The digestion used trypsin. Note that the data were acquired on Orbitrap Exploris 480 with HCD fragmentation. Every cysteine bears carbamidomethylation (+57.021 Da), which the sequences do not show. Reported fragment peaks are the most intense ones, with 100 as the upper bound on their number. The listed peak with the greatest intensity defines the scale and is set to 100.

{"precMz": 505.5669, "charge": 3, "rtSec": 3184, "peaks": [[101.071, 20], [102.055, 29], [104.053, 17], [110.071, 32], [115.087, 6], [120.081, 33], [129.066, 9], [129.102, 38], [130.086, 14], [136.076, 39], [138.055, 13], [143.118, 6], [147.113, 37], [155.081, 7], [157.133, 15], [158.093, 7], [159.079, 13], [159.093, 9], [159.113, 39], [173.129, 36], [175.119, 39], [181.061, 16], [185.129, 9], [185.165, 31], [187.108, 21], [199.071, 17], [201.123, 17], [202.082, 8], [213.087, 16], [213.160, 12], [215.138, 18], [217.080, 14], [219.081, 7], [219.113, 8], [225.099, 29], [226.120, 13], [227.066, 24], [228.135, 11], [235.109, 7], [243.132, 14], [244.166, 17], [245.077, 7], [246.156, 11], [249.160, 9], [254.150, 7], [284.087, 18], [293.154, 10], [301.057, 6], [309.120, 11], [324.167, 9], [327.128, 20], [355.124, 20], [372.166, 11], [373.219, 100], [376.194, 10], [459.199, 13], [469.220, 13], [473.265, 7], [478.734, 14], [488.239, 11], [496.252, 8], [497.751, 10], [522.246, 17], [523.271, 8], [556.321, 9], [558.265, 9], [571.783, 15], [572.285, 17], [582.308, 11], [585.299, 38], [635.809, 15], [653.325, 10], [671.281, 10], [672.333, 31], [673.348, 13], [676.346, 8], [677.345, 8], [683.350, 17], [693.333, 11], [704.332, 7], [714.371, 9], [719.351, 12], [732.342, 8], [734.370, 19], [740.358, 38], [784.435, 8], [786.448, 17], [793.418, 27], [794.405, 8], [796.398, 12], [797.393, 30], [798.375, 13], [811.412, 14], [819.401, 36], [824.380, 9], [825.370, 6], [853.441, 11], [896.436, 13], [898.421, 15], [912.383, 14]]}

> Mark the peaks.
175.119 y(1) +R
373.219 y(3) +PT
488.239 y(4) +D
585.299 y(5) +P
293.154 y(5)^2
672.333 y(6) +S
819.401 y(7) +F
478.734 y(8)^2 +H
522.246 y(9)^2 +S
571.783 y(10)^2 +V
635.809 y(12)^2 +GA
693.333 y(13)^2 +D
245.077 b(2) +ED
158.093 y(1)-NH3
227.066 b(2)-H2O
284.087 b(3)-H2O
355.124 b(4)-H2O
912.383 b(9)-H2O
102.055 a(1)
217.080 a(2)
228.135 internal GAV
324.167 internal VSH
372.166 internal SHF
459.199 internal SHFS
469.220 internal HFSP
110.071 immonium H
120.081 immonium F
572.285 y(10)^2 M+1

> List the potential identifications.
EDGAVSHFSPDPTR (very high)

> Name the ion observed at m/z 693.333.
m/z: 693.333 | Ion: y(13)^2 | Description: the last 13 residues (DGAVSHFSPDPTR), charge 2+

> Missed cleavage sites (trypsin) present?
Missed cleavages: none.